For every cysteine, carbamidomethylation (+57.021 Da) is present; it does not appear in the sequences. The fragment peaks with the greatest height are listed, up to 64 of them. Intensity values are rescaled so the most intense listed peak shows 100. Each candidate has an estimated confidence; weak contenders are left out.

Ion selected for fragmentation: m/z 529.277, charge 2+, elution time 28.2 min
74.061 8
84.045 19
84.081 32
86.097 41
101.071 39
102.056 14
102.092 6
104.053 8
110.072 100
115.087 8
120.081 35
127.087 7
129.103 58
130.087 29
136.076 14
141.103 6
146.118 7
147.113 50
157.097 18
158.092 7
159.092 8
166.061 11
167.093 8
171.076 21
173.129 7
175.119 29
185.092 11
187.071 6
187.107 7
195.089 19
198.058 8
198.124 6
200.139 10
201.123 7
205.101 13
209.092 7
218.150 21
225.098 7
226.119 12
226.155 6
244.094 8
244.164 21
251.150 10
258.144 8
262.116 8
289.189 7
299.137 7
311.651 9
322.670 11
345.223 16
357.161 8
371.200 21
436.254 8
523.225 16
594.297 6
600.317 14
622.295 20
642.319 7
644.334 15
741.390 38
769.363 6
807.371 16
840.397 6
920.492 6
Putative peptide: HGAEQVFAAK
Confidence in the match: 99%
Competing matches: none in contention
Modified residues: none; Intensity explained: 52%; Bonds covered: 7 of 9; Stretches of unproven order: A3-Q5
Annotated peaks:
mz,ion
84.045,imm E-18
84.081,imm K-17
101.071,imm Q
102.056,imm E
110.072,imm H
120.081,imm F
129.103,y1-18
130.087,y1-17
147.113,y1
167.093,a2
195.089,b2
200.139,y2-18
201.123,y2-17
218.150,y2
262.116,b5^2+
289.189,y3
311.651,b6^2+
436.254,y4
523.225,b5
594.297,a6
622.295,b6
769.363,b7
840.397,b8
920.492,y9

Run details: Species listed for the study: Caenorhabditis elegans and Homo sapiens. Protein digestion was performed with trypsin. Note that the data were acquired on Q Exactive HF with HCD fragmentation.